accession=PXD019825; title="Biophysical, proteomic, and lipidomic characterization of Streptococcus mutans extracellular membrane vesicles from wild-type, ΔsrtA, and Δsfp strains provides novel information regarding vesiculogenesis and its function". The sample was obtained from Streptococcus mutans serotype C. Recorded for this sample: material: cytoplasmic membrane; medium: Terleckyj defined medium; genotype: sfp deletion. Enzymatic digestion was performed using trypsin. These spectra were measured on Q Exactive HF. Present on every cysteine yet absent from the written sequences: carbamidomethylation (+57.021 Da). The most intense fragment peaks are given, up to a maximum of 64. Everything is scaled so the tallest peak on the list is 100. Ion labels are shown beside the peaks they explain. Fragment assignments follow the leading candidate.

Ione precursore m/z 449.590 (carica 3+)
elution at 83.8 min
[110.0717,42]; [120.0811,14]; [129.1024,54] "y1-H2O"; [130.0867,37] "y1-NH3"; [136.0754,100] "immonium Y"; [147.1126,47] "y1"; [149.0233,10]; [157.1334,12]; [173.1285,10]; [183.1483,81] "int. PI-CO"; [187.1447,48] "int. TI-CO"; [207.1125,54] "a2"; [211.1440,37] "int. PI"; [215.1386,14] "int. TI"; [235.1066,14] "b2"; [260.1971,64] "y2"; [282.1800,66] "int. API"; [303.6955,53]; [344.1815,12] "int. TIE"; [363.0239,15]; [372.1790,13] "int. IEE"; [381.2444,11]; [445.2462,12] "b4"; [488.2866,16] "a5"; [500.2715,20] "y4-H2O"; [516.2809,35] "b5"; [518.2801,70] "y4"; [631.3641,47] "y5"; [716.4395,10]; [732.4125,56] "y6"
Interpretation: YAPIAVTIEELK - almost certain
Elemental formula: C63H103N13O19 | Calculated monoisotopic mass: 1345.7493 Da | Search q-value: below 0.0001 | Observed mass: 1345.748 Da